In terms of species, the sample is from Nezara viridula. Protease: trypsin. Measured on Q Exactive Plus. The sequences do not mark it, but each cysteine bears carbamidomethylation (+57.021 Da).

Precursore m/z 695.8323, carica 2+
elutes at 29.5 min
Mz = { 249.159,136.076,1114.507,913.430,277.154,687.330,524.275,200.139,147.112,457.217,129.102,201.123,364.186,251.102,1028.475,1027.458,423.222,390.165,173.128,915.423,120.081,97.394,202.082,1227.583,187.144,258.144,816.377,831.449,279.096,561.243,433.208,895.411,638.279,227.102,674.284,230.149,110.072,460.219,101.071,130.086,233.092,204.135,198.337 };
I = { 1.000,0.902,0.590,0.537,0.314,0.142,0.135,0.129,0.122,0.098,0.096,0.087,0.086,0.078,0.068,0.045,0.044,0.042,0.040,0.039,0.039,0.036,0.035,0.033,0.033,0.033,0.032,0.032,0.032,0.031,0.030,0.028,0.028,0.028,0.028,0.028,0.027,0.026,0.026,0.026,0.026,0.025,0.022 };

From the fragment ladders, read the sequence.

The precursor at m/z 695.8323 with charge 2+ has a neutral mass of 1389.650 Da.

y ladder, starting at 19.018 for water plus a proton, read from the C-terminus:
y1 147.112: +128.094 = K
y3 423.222: +276.110 = perhaps E + F (order unknown)
y4 524.275: +101.053 = T
y5 687.330: +163.055 = Y
y6 816.377: +129.047 = E
y7 913.430: +97.053 = P
y8 1027.458: +114.028 = N
y9 1114.507: +87.049 = S
y10 1227.583: +113.076 = L/I
Interval from the last y ion to the full peptide (MH+): 163.07 = Y

Take a proton (1.007) as the start and read the b series from the N-terminus:
b2 277.154: +276.147 = perhaps L/I + Y (order unknown)
b3 364.186: +87.032 = S

Partial sequence: YLSNPEYT[276.110]K. L is written for L/I.

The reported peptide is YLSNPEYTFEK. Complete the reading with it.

Gap 276.110 -> FE (276.111)
The peptide's calculated mass is 1389.645 Da.

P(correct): 99%
What each peak is: 147.11 -> y1; 423.22 -> y3; 524.28 -> y4; 687.33 -> y5; 816.38 -> y6; 913.43 -> y7; 457.22 -> y7^2; 1027.46 -> y8; 1114.51 -> y9; 1227.58 -> y10; 277.15 -> b2; 364.19 -> b3; 129.10 -> y1-H2O; 130.09 -> y1-NH3; 258.14 -> y2-H2O; 895.41 -> y7-H2O; 460.22 -> b4-H2O; 249.16 -> a2; 173.13 -> int LS-CO; 201.12 -> int LS; 202.08 -> int SN; 227.10 -> int PE; 390.17 -> int PEY; 638.28 -> int PEYTF; 120.08 -> F immonium; 136.08 -> Y immonium